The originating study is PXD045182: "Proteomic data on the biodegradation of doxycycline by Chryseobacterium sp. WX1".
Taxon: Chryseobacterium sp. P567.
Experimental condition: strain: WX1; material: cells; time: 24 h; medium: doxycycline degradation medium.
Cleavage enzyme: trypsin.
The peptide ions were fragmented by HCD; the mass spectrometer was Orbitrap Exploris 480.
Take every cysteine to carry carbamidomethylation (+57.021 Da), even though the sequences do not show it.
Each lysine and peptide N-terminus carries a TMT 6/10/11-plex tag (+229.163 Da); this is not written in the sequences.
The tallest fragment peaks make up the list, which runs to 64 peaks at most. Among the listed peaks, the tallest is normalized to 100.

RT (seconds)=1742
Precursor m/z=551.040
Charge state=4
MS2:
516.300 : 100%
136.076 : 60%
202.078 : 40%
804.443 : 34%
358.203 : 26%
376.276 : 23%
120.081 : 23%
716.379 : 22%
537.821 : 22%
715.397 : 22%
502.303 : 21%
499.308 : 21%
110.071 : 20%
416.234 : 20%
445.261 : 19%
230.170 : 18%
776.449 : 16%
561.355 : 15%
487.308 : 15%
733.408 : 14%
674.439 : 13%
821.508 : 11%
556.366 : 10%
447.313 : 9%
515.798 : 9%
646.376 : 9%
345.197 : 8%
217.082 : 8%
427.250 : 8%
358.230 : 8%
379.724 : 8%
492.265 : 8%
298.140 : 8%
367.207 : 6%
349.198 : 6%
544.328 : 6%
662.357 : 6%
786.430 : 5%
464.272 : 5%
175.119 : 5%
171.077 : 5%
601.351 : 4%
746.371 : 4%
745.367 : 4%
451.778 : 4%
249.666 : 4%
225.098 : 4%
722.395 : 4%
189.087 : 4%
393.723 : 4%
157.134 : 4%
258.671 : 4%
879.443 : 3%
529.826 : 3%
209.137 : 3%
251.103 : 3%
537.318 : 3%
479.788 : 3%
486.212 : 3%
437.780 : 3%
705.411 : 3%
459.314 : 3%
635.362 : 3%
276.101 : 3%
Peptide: QSVGDYYNSHFINAK (almost certain)
Formula: C94[13C]8H151N23[15N]2O29
Intensity explained: 34%
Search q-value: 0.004
Termini: one end was not made by the enzyme
Assignments: 376.276 [y1]; 447.313 [y2]; 561.355 [y3]; 674.439 [y4]; 821.508 [y5]; 479.788 [y6^2+]; 358.230 [b1]; 445.261 [b2]; 544.328 [b3]; 601.351 [b4]; 716.379 [b5]; 879.443 [b6]; 427.250 [b2-18]; 486.212 [int(NSHF)]; 110.071 [imm(H)]; 120.081 [imm(F)]; 136.076 [imm(Y)]; 230.170 [intact tag]